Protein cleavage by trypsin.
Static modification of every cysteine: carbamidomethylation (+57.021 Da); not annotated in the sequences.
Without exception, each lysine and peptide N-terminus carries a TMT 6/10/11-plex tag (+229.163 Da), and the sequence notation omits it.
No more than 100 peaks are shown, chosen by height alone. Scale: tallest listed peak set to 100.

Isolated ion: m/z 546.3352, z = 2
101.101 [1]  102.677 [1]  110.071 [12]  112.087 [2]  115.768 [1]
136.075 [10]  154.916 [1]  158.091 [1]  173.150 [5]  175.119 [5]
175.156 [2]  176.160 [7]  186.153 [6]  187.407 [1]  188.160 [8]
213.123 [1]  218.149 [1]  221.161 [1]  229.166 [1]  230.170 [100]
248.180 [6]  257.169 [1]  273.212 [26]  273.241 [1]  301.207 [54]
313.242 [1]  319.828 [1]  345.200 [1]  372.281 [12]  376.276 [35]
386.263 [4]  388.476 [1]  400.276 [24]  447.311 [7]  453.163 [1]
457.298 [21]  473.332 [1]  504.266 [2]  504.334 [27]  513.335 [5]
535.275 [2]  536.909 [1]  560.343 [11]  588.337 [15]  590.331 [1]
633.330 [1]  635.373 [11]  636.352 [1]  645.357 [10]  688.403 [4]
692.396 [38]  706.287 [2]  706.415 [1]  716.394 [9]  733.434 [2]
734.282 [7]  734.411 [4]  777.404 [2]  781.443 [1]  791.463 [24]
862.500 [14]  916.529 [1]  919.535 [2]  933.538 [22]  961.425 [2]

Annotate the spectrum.
376.276 (y1 +K) | 447.311 (y2 +A) | 504.334 (y3 +G) | 635.373 (y4 +M) | 692.396 (y5 +G) | 791.463 (y6 +V) | 301.207 (b1 +A) | 400.276 (b2 +V) | 457.298 (b3 +G) | 588.337 (b4 +M) | 645.357 (b5 +G) | 716.394 (b6 +A) | 273.212 (a1) | 372.281 (a2) | 560.343 (a4) | 688.403 (a6) | 230.170 (cleaved tag)

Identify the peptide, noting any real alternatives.
AVGMGAK, probability 99%